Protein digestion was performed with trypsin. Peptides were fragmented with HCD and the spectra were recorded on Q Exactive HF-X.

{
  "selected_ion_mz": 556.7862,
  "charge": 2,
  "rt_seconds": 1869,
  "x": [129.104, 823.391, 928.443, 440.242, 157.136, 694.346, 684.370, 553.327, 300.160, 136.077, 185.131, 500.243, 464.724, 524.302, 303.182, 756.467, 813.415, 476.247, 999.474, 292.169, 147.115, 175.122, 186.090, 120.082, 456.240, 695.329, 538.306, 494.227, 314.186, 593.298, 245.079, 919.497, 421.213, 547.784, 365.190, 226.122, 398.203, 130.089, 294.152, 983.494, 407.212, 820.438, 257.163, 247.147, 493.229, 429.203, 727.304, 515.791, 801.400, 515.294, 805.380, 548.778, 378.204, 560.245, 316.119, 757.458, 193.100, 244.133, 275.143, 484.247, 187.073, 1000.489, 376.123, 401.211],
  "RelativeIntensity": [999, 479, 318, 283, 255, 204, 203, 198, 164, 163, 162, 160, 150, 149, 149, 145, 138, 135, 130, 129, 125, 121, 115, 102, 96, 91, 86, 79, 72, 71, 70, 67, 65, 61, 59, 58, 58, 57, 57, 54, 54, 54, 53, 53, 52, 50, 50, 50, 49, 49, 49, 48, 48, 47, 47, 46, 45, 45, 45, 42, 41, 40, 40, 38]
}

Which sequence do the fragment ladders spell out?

Precursor (2+) at m/z 556.7862: neutral mass 1111.558 Da.

y ladder, starting at 19.018 for water plus a proton, read from the C-terminus:
y1 175.122: +156.104 = R
y2 303.182: +128.060 = Q
y3 440.242: +137.060 = H
y4 553.327: +113.085 = L/I
y5 684.370: +131.043 = M
y6 813.415: +129.045 = E
y7 928.443: +115.028 = D
y8 999.474: +71.031 = A
Delta mass, final y ion to intact peptide (MH+): 113.09 = L/I

b ladder as read from the N-terminus, with a proton (1.007) as the base:
b2 185.131: +184.124 = a gap consistent with A + L/I
b3 300.160: +115.029 = D
b4 429.203: +129.043 = E
b5 560.245: +131.042 = M

The peptide assignment is LADEMIHQR, for which the calculated mass is 1111.544 Da. These steps cannot tell L from I.

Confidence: 0.99
Ion assignments:
y1 175.122
y2 303.182
y3 440.242
y4 553.327
y5 684.370
y6 813.415
y6(2+) 407.212
y7 928.443
y7(2+) 464.724
y8 999.474
y8(2+) 500.243
b2 185.131
b3 300.160
b4 429.203
b5 560.245
y6-H2O(2+) 398.203
a2 157.136
a4 401.211
p-H2O(2+) 547.784
int. ADE 316.119
int. DEM 376.123
Likely co-fragmented peptide: YKETVMMGR, 2+, precursor 557.78. Ions: b2 292.169, b3 421.213, y4 494.227, y5 593.298, y6 694.346, y7 823.391